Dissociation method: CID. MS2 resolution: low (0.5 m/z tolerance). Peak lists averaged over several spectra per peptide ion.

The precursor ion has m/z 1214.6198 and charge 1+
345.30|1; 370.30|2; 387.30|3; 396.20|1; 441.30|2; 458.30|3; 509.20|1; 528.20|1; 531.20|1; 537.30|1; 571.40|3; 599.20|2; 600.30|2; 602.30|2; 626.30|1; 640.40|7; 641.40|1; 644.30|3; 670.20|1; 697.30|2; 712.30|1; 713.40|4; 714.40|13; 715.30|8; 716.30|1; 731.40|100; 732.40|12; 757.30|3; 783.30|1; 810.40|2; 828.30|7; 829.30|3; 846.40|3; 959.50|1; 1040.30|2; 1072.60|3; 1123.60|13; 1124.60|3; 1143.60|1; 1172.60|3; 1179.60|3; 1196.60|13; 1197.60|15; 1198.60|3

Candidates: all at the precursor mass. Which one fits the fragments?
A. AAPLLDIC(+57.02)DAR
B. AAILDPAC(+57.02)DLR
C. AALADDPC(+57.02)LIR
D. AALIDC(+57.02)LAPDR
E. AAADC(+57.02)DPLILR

Candidate D: AALIDC(+57.02)LAPDR. b and y ions matched to peaks: 3 for A, 6 for B, 4 for C, 12 for D and 3 for E.

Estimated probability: 99%
Identified fragments: 731.40: y(6), 1197.60: precursor-NH3, 1196.60: precursor-H2O, 714.40: y(6)-NH3, 732.40: y(6) iso1, 715.30: y(6)-NH3 iso1, 846.40: y(7), 1072.60: y(9), 571.40: y(5)